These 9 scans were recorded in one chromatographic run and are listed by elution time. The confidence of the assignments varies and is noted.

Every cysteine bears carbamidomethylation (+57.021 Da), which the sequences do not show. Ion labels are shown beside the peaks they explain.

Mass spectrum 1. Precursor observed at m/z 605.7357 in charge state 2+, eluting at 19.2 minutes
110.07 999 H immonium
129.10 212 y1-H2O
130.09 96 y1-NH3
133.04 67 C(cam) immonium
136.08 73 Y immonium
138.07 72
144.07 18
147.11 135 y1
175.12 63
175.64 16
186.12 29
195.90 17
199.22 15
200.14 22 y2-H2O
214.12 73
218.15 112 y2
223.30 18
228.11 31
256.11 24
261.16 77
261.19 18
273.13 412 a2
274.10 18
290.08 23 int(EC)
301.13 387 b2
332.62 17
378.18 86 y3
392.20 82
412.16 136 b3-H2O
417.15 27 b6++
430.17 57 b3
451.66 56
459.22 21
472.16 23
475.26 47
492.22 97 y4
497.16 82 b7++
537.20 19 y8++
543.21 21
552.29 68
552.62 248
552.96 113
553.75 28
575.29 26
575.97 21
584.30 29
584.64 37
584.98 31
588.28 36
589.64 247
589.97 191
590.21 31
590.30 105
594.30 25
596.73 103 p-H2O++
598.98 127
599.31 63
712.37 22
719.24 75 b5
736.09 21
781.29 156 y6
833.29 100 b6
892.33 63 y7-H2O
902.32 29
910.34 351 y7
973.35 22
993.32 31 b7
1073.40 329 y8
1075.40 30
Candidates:
1. HYECENCAK - 0.99

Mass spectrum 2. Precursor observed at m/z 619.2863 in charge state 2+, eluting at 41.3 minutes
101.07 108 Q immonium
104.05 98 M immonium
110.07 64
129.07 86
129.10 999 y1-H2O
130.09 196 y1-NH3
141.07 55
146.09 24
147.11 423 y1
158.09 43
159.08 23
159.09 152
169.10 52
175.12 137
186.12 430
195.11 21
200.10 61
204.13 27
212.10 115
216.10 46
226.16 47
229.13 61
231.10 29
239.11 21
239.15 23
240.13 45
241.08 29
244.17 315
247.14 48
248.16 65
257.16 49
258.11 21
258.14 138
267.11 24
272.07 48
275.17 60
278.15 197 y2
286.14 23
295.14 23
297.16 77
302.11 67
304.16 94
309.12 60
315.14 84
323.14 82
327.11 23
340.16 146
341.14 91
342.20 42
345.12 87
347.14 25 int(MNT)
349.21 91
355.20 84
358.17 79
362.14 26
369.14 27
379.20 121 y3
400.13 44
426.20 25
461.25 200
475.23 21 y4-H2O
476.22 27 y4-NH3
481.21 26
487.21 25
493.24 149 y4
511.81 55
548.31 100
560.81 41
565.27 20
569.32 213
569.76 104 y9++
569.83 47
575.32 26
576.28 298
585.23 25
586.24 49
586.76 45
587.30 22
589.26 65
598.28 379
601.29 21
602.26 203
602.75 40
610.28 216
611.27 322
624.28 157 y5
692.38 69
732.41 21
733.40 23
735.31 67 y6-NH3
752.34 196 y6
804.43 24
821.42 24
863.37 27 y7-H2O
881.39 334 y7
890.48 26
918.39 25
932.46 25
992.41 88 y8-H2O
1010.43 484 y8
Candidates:
1. [Acetyl]-GKEEQMNTMK - 0.99

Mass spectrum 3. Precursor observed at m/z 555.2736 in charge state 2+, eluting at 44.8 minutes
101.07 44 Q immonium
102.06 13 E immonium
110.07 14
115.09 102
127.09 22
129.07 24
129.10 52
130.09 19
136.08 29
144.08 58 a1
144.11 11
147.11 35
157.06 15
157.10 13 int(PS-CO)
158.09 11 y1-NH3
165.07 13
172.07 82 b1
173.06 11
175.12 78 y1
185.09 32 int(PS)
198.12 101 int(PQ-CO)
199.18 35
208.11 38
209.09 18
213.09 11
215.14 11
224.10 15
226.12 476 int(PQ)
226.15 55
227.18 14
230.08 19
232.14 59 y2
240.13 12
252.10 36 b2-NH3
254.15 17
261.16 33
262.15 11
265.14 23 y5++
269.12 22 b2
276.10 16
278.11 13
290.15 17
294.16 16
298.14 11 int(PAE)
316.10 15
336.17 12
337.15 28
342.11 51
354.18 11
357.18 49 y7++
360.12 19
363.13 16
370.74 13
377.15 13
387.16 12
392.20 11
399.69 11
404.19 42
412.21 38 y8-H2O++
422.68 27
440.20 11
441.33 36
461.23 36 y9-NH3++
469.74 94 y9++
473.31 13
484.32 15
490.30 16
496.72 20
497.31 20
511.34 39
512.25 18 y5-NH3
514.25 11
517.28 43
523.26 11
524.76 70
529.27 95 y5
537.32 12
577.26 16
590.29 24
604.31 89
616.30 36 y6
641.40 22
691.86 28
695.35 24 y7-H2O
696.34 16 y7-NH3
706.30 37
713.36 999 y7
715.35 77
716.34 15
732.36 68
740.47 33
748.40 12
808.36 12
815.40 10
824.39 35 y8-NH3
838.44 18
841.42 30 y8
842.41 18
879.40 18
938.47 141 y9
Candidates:
1. [Carbamyl]-QPQPSPAEGR - 0.99

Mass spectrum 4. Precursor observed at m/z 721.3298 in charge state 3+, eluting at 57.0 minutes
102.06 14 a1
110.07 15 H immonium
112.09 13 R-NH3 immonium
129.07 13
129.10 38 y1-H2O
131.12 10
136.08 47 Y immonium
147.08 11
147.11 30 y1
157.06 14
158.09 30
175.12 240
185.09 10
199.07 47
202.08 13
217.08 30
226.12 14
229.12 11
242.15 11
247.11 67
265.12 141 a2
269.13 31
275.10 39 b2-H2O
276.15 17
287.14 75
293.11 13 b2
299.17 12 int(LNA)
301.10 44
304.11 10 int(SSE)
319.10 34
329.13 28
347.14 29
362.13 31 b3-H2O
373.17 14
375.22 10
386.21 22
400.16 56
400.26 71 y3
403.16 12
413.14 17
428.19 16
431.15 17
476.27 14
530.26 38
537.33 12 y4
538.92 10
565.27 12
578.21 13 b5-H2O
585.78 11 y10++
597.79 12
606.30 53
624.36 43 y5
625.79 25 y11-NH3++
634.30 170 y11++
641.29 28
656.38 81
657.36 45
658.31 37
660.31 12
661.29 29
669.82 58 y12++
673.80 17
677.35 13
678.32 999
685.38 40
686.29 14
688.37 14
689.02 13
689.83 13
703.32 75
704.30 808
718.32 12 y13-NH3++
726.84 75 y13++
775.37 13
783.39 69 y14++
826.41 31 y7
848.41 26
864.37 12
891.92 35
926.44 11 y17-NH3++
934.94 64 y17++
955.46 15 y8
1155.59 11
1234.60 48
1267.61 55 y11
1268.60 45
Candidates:
1. EYSSELNAPSQESDSHPRK with an M+1 precursor - 0.80
2. EYSSELN[Deamidated]APSQESDSHPRK - 0.10
The 1 Da shift has two readings: isotope or deamidation.

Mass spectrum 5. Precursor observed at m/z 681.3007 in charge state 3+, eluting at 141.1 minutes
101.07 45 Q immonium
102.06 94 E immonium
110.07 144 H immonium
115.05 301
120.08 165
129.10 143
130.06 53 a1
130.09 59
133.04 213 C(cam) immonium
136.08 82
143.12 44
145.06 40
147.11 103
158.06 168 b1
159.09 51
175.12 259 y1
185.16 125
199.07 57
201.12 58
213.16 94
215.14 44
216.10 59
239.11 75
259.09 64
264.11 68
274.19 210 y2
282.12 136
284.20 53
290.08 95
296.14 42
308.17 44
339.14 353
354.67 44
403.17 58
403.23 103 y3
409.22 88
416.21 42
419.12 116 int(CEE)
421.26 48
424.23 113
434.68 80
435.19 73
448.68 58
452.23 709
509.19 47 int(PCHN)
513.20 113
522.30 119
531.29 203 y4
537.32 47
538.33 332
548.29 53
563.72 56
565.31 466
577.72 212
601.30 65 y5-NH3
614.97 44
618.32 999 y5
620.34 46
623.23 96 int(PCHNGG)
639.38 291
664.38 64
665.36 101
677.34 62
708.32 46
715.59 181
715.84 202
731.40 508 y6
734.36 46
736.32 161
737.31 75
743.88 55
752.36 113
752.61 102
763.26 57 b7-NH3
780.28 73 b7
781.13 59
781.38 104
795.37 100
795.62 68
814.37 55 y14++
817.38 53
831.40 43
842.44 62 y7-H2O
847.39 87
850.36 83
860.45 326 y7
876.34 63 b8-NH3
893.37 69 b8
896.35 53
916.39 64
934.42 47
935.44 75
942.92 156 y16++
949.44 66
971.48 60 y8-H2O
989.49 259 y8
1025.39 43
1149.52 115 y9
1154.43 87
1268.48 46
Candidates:
1. [Carbamyl]-NPCHNGGLCEEISQEVR - 0.99

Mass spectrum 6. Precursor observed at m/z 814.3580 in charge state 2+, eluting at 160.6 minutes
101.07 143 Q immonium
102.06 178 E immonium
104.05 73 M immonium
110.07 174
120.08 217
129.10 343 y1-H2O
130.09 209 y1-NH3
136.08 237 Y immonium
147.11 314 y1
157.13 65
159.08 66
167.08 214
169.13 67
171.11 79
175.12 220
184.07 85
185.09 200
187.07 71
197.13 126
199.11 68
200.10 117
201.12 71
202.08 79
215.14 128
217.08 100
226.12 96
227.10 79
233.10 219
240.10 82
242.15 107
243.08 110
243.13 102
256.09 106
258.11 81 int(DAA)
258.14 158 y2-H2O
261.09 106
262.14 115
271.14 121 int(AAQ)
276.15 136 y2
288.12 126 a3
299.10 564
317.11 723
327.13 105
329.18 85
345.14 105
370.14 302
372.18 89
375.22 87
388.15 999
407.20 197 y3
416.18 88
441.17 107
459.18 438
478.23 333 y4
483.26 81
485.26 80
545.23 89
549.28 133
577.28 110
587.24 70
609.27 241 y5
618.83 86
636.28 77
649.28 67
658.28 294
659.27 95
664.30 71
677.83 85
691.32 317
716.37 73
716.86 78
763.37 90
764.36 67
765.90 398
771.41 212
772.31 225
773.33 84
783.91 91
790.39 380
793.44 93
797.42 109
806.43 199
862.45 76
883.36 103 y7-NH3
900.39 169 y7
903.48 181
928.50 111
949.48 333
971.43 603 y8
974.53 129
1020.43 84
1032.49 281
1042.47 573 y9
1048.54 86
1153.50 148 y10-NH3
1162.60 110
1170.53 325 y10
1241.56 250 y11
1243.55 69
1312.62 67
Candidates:
1. [Acetyl]-GTDAAQAAQYMAMEK - 0.99

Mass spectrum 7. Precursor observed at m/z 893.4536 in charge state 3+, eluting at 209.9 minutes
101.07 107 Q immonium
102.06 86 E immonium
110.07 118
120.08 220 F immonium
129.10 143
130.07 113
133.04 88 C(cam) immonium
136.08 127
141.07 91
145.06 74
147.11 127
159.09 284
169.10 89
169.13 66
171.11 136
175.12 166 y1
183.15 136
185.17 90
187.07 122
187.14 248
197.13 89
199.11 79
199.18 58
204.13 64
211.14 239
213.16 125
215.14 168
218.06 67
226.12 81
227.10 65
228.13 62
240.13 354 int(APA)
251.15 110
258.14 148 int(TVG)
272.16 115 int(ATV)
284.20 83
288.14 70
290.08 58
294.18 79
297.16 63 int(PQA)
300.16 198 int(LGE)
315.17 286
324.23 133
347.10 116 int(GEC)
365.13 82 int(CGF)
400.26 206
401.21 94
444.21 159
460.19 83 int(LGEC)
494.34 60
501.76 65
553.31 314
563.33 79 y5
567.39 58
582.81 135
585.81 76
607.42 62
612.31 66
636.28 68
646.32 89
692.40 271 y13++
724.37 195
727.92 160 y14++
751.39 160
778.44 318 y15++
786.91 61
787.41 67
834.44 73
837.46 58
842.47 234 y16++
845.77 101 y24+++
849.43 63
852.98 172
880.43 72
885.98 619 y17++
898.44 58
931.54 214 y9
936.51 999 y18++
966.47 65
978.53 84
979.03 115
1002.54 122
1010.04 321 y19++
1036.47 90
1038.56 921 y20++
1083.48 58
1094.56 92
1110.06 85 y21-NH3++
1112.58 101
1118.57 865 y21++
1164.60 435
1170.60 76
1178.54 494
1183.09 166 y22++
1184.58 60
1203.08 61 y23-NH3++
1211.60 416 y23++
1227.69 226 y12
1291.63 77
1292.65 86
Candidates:
1. [Acetyl]-TLGECGFTSQTARPQAPATVGLAFR - 0.99

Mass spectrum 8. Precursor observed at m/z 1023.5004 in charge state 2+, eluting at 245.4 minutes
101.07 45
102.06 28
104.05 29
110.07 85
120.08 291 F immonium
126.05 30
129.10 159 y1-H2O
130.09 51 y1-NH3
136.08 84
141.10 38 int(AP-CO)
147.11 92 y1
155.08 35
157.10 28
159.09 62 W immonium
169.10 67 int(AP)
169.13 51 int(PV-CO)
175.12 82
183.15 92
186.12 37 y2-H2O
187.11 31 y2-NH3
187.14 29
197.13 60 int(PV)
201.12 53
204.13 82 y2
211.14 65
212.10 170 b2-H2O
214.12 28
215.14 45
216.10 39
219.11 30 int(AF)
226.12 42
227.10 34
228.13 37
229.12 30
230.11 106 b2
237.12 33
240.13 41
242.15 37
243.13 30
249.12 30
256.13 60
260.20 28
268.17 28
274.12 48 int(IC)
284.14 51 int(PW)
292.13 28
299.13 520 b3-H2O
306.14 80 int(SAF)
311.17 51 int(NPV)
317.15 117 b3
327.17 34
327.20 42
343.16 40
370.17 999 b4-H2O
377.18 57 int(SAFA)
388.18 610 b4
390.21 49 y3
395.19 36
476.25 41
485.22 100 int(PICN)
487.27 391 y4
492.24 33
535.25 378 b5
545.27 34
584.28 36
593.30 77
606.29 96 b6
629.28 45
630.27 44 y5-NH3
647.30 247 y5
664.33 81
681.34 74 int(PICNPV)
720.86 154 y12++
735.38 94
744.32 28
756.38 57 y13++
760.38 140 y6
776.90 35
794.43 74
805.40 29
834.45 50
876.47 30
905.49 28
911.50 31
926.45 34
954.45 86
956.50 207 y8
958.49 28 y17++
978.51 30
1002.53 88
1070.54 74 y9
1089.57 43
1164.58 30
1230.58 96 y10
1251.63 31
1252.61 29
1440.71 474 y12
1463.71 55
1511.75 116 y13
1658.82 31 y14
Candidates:
1. [Carbamyl]-SVSAFAPICNPVLCPWGK - 0.99
Apparently also in the isolation window: LPEEWSQWLGGSSWPGYVRPLPPAAIESPAVAAPAYSR (4+), giving y1 175.12, b2 211.14, y5 593.30, y7 735.38, y8 834.45, y10 1002.53, y11 1089.57

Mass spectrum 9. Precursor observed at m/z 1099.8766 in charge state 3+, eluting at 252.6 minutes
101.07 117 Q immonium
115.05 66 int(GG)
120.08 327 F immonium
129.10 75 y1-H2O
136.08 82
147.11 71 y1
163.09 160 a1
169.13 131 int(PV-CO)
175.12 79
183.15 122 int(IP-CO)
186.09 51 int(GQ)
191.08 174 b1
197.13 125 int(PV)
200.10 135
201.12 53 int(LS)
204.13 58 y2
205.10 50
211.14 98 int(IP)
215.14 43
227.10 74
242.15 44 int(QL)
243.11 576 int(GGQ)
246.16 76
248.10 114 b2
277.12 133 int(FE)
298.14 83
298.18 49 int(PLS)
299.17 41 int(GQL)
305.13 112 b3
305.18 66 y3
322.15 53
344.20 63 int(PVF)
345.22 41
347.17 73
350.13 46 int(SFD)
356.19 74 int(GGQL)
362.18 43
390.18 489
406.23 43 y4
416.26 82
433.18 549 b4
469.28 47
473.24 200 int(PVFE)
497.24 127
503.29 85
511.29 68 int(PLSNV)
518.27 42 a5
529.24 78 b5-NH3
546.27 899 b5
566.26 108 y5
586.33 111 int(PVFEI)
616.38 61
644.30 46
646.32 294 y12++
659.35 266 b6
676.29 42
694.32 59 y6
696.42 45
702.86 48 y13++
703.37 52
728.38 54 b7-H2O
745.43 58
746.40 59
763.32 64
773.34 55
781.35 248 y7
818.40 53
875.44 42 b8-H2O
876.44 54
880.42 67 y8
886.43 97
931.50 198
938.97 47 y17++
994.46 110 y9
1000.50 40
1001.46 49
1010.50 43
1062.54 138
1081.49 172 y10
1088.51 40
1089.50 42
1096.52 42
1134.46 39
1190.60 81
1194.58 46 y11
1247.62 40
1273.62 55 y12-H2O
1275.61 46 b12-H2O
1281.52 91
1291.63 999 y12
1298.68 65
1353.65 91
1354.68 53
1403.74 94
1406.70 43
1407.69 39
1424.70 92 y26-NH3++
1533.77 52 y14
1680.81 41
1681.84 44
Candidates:
1. [Carbamyl]-FGGQLLSFDIGDQPVFEIPLSNVSQCTTGK - 0.99

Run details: Sample source (organism): Homo sapiens. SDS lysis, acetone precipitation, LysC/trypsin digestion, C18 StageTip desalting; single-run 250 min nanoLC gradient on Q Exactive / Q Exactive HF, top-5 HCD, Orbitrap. Recorded for this sample: material: cell line; strain: SNU119. Protein digestion was performed with trypsin. Dissociation method: HCD.